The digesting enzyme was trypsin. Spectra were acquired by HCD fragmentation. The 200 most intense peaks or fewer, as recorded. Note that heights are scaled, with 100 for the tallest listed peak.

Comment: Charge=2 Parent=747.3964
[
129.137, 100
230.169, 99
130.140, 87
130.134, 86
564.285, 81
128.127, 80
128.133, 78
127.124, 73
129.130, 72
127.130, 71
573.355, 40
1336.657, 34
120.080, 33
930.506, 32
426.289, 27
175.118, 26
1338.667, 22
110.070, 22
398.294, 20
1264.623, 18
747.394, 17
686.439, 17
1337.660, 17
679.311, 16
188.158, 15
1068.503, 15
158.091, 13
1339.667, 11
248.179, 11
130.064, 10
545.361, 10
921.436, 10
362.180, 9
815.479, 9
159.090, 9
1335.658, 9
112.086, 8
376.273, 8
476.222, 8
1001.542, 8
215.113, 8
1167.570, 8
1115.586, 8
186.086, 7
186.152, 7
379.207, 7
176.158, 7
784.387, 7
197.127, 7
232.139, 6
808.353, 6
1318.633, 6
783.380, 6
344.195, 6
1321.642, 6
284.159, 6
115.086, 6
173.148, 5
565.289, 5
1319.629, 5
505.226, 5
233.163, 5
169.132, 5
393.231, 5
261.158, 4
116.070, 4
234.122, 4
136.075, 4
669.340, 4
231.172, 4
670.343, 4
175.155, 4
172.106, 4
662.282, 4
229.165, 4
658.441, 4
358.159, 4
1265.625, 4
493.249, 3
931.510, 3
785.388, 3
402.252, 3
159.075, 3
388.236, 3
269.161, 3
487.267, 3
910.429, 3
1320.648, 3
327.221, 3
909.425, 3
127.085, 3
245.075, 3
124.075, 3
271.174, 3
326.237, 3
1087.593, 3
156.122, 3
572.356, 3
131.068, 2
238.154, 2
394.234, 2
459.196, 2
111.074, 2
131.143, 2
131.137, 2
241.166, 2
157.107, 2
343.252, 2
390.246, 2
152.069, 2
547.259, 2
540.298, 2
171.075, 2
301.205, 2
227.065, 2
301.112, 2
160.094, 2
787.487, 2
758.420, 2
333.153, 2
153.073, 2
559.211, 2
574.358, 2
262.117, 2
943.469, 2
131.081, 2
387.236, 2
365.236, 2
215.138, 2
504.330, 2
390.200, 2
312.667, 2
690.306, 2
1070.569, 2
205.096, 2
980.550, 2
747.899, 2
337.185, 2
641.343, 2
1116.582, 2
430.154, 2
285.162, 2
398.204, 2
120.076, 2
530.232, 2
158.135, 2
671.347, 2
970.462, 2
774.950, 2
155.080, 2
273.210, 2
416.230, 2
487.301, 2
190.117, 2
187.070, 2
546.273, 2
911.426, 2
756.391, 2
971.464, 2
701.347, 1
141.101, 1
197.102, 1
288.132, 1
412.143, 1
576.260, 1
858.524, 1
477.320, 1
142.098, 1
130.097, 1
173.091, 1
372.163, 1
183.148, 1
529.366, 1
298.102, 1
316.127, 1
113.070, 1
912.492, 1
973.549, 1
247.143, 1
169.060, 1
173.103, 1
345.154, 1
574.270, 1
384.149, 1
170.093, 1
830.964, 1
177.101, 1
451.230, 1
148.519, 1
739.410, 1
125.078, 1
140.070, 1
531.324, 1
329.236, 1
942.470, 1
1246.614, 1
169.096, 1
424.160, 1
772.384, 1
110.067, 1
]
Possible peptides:
- (tmt)-PVFIEDANFGR [0.99]
Modifications: a TMT 6/10/11-plex tag on the N-terminus
Error: -6.3 ppm
Bonds covered: 10 of 10
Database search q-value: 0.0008
Assignments:
129.137 → tag reporter
230.169 → tag ion
130.140 → tag reporter
130.134 → tag reporter
564.285 → y5
128.127 → tag reporter
128.133 → tag reporter
127.124 → tag reporter
129.130 → tag reporter
127.130 → tag reporter
573.355 → b3
120.080 → imm(F)
930.506 → b6
426.289 → b2
175.118 → y1
398.294 → a2
747.394 → precursor 2+
686.439 → b4
679.311 → y6
1068.503 → y9
158.091 → y1-NH3
545.361 → a3
921.436 → y8
362.180 → y3-NH3
815.479 → b5
112.086 → imm(R-NH3)
476.222 → y4-NH3
1001.542 → b7
215.113 → y2-NH3
1167.570 → y10
1115.586 → b8
186.086 → internal AN
379.207 → y3
232.139 → y2
808.353 → y7
565.289 → y5 iso1
505.226 → internal FIED
233.163 → internal FI-CO
261.158 → internal FI
234.122 → internal NF-CO
231.172 → tag ion iso1
662.282 → y6-NH3
658.441 → a4
358.159 → internal IED
493.249 → y4
931.510 → b6 iso1
159.075 → internal DA-CO
327.221 → b1
245.075 → internal ED
1087.593 → a8
131.143 → tag reporter
131.137 → tag reporter
157.107 → y1-H2O
547.259 → y5-NH3
227.065 → internal ED-H2O
301.112 → internal DAN
787.487 → a5
333.153 → internal ANF
574.358 → b3 iso1
262.117 → internal NF
390.200 → internal FIE
205.096 → internal FG
747.899 → precursor 2+ iso1
1116.582 → b8 iso1
430.154 → internal EDAN
187.070 → internal DA
912.492 → b6-H2O
973.549 → a7
247.143 → internal VF
177.101 → internal FG-CO